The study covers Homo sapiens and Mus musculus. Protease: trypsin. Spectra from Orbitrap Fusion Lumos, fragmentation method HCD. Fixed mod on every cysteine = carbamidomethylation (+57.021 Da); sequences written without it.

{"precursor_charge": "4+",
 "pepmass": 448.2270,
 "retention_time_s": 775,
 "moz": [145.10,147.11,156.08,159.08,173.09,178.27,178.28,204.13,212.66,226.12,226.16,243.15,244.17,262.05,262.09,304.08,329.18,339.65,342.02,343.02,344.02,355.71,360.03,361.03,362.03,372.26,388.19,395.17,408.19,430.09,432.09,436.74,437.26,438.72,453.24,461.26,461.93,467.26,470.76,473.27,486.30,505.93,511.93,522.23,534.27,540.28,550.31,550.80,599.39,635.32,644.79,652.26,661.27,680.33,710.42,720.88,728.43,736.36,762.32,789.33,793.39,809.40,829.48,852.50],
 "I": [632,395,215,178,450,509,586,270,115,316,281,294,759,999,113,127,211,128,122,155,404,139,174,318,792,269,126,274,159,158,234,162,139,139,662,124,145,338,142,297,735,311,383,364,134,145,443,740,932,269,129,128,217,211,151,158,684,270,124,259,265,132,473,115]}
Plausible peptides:
1) ATCTRENQTEINKPK - 99%
Modified residues: only the fixed ones | Calculated monoisotopic mass: 1788.8788 Da | Precursor mass error: +0.0 ppm | Matched intensity: 32% | From protein: Abnormal spindle-like microcephaly-associated protein (ASPM, Q8IZT6) | Position in protein: 502-516
Labelled peaks: 145.10 a2 | 147.11 y1 | 173.09 b2 | 226.16 y2-H2O | 244.17 y2 | 355.71 y6-H2O++ | 372.26 y3 | 470.76 y8-NH3++ | 486.30 y4 | 599.39 y5 | 710.42 y6-H2O | 720.88 y12-NH3++ | 728.43 y6 | 809.40 y13++ | 829.48 y7